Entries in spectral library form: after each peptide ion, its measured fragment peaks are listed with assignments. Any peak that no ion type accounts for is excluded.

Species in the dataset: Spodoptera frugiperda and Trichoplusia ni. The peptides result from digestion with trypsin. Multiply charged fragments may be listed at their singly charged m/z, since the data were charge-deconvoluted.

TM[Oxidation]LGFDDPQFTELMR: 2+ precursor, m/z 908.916
120.081 | 2 imm F; 175.119 | 4 y1; 249.091 | 32 b2; 362.173 | 5 b3; 1021.516 | 100 y8
1136.545 | 12 y9; 1251.538 | 8 b11-18; 1398.652 | 11 y11; 1455.657 | 29 y12; 1568.742 | 17 y13
Match probability: 0.99